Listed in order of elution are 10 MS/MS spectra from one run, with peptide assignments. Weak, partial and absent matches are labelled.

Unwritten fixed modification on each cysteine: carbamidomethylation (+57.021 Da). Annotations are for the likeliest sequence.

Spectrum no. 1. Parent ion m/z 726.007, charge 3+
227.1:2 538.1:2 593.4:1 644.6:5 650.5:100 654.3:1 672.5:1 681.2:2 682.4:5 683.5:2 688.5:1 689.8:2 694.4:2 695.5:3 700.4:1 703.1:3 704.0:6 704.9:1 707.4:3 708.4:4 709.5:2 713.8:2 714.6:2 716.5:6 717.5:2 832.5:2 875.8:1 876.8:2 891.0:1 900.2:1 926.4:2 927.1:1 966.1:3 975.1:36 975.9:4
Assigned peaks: 650.5: y17+++; 966.1: y17-H2O++; 975.1: y17++
Peptide candidates:
* LLPTSSDWEKGESQEDEPK via the M+1 peak, probability 0.90

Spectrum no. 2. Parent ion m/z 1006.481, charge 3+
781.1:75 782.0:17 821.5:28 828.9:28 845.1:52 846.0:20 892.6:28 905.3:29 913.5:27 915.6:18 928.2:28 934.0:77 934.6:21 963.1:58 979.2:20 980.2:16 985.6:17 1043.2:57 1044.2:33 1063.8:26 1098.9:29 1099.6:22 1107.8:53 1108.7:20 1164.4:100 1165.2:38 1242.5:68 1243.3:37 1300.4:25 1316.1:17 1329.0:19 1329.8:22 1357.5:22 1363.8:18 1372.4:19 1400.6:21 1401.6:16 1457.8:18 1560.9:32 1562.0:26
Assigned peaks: 781.1: y17++; 821.5: y9; 828.9: y26+++; 845.1: y18++; 892.6: y10; 913.5: y19++; 934.0: y30+++ or b20-H2O++; 963.1: y31+++; 979.2: y20++; 1043.2: y22++; 1063.8: b22++; 1098.9: y23-H2O++ or b23++; 1107.8: y23++; 1164.4: y24++; 1242.5: y26++; 1316.1: b28++; 1329.8: b14; 1372.4: b29++; 1400.6: y30++; 1457.8: b15; 1560.9: y17; 1562.0: y17 isotope
Peptide candidates:
* MSSGGDGVLEGAMHKPGESGLQAGSSTTIAGK, probability 0.90

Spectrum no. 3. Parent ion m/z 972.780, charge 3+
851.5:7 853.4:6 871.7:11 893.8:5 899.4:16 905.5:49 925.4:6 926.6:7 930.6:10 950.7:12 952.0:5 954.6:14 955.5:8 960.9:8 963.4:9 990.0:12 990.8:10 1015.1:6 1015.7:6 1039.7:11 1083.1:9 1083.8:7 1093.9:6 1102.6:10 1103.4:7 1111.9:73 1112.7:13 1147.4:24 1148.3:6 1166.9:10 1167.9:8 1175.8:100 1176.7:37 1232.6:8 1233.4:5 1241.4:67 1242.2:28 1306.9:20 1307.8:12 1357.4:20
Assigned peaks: 871.7: y24+++; 905.5: y25+++; 990.0: y17++; 1039.7: y18++; 1083.1: y19++; 1111.9: y20++; 1175.8: y22++; 1241.4: y23++; 1306.9: y24++; 1357.4: y25++
Peptide candidates:
* AMTMMGAGSVSEEELRNPANHPFSHSK via the M+1 peak, probability 0.80
* AMTMMGAGSVSEEELRNPAN[Deamidated]HPFSHSK, probability 0.10
Either deamidation, or the instrument picked a heavier isotope.

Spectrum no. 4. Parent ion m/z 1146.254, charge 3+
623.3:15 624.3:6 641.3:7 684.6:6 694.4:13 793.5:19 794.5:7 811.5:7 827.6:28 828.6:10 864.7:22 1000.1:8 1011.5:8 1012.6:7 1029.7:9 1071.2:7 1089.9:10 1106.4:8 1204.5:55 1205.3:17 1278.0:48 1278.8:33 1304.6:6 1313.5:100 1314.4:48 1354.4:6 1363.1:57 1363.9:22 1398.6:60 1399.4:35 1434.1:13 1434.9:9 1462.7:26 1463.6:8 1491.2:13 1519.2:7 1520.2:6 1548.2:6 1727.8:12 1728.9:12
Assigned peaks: 623.3: b10-H2O; 624.3: b10-H2O isotope; 641.3: b10; 694.4: b11-H2O; 793.5: b12-H2O; 794.5: b12-H2O isotope; 811.5: b12; 827.6: y7; 828.6: y7 isotope; 864.7: y17++ or b13-H2O; 1011.5: b14-H2O or b27++; 1029.7: b14; 1106.4: y24++; 1204.5: y26++; 1278.0: y27++; 1313.5: y28++; 1363.1: y29++; 1398.6: y30++; 1434.1: y31++; 1462.7: y32++; 1491.2: y33++; 1519.2: y34++; 1548.2: y35++; 1727.8: y17; 1728.9: y17 isotope
Peptide candidates:
* GLGGGGGGGAAVAFPVAAAAGAAPSGASATEAEPPKTEKK via the M+1 peak, probability 0.90

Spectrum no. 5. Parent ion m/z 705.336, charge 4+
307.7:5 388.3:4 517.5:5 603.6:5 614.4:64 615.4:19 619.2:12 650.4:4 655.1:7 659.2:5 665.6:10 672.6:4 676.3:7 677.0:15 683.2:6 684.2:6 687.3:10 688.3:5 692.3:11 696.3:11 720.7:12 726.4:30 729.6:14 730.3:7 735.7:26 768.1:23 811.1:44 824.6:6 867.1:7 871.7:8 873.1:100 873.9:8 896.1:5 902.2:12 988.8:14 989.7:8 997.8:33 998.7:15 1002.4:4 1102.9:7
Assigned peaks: 307.7: y6++; 388.3: b3; 603.6: y11++; 614.4: y6; 615.4: y6 isotope; 665.6: b16+++; 729.6: y19+++ or b18-H2O+++; 735.7: b18+++; 768.1: y20+++ or b19+++; 811.1: y21+++; 824.6: y8; 871.7: b14++; 873.1: y22+++; 902.2: y23+++; 988.8: b16-H2O++ or b16-NH3++; 997.8: b16++
Peptide candidates:
* NSWEDFTGRKEFDEDHPLPVVGSR via the M+1 peak, probability 0.70
* N[Deamidated]SWEDFTGRKEFDEDHPLPVVGSR, probability 0.20
Either deamidation, or the instrument picked a heavier isotope.

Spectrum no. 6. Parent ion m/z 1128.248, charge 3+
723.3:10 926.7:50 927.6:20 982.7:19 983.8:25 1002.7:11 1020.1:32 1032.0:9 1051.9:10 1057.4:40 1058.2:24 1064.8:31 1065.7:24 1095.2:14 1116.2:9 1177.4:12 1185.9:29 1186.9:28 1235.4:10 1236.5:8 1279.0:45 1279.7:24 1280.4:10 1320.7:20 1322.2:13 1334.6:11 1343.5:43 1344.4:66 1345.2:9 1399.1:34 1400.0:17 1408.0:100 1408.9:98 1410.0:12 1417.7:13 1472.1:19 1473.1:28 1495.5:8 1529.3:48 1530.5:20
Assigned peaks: 723.3: y6; 926.7: y16++; 983.8: y17++; 1020.1: y26+++; 1032.0: b17++; 1064.8: y18++; 1185.9: y20++; 1279.0: y22++; 1343.5: y23++; 1408.0: y24++; 1417.7: b12; 1472.1: y25++; 1529.3: y26++
Peptide candidates:
* VLLNKEESVELYLPYRDAN[Deamidated]GELLAQGEYR, probability 0.75
* VLLNKEESVELYLPYRDANGELLAQGEYR via the M+1 peak, probability 0.10
Either deamidation, or the instrument picked a heavier isotope.

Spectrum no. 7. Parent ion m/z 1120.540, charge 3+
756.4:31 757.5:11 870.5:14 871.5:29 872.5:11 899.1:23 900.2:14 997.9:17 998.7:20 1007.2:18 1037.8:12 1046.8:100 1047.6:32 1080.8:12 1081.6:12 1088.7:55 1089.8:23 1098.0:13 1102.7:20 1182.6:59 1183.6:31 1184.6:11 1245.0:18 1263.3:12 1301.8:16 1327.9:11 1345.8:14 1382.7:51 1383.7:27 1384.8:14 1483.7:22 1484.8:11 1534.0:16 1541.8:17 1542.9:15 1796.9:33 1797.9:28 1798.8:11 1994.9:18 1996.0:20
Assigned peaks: 756.4: y6; 757.5: y6 isotope; 871.5: y7; 872.5: y7 isotope; 1007.2: b18++; 1088.7: y19++ or b19++; 1182.6: y10 or b10; 1263.3: y22++; 1301.8: b23++; 1327.9: y23++; 1345.8: y11; 1534.0: y27++; 1541.8: y13; 1542.9: y13 isotope
Peptide candidates:
* YKGELLETFTPGQHTNPVYPVDDGYDVFR via the M+2 peak, probability 0.75
* YKGELLETFTPGQHTN[Deamidated]PVYPVDDGYDVFR via the M+1 peak, probability 0.10
Either deamidation, or the instrument picked a heavier isotope.

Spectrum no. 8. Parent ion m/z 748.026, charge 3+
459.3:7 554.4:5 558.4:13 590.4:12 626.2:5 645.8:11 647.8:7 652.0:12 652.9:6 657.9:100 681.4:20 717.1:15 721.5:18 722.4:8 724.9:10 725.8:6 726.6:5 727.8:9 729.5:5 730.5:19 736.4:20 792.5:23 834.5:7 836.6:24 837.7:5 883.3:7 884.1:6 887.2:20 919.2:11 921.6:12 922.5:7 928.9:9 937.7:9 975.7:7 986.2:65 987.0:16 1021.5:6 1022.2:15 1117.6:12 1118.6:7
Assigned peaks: 459.3: y4; 558.4: y5; 717.1: b14-H2O++; 721.5: y6; 722.4: y6 isotope; 792.5: y7; 836.6: y15++; 887.2: y16++; 921.6: y8; 922.5: y8 isotope; 937.7: y17++; 975.7: b19-H2O++; 986.2: y18++; 1021.5: y19++
Peptide candidates:
* EAAPTTGVEGEAWEAYVALQK, carrying a sodium ion in place of a proton (+21.982 Da) at an undetermined site, probability 0.90

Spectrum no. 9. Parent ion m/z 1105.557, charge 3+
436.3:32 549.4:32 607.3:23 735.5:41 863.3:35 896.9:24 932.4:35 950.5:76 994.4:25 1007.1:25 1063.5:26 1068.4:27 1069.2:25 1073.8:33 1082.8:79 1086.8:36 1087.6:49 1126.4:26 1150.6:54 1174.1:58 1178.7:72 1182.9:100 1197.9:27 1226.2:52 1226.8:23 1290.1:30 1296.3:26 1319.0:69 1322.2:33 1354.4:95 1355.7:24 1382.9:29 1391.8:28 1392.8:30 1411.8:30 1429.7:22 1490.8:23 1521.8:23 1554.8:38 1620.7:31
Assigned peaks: 436.3: y5; 607.3: y8; 735.5: b7; 863.3: y11; 896.9: b18++; 950.5: y12; 1063.5: y13; 1073.8: b21-H2O++; 1082.8: b21++; 1126.4: b22++; 1150.6: y14; 1178.7: b12; 1182.9: b23++; 1226.2: b24++; 1319.0: b26++; 1354.4: b27++; 1382.9: b28++; 1392.8: y16; 1521.8: y17; 1554.8: b33++; 1620.7: y18
Peptide candidates:
* SVLPKPIPASSTPFDGVVEELSLSGQAGGGTGAGM via the M+1 peak, probability 0.90

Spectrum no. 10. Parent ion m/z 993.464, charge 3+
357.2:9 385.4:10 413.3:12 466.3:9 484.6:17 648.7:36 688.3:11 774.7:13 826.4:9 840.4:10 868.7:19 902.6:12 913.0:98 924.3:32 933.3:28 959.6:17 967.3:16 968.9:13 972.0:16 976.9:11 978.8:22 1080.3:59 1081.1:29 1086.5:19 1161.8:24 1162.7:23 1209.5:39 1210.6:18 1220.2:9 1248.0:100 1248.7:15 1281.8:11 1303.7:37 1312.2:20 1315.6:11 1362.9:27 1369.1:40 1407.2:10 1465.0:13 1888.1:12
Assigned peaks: 466.3: b4-H2O; 840.4: y15++; 868.7: y16++; 902.6: y8; 913.0: y24+++; 933.3: y17++; 1080.3: y19++; 1086.5: y10; 1161.8: y20++; 1248.0: y22++; 1312.2: y23++; 1369.1: y24++
Peptide candidates:
* LELQGDYYMEGGMFQ[Deamidated]EALEHYGVVAK, probability 0.70
* LELQGDYYMEGGMFQEALEHYGVVAK via the M+1 peak, probability 0.10
Either deamidation, or the instrument picked a heavier isotope.

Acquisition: organism=Trypanosoma brucei brucei TREU927. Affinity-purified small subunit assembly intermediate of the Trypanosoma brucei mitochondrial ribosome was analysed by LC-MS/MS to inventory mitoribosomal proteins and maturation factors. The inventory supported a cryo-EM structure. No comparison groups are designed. Sample details: strain: TREU927; material: affinity-purified mitoribosomal small subunit assembly intermediate. Protease for the digest: trypsin. These spectra were measured on LTQ Orbitrap Elite. MS2 resolution: low (0.5 m/z tolerance).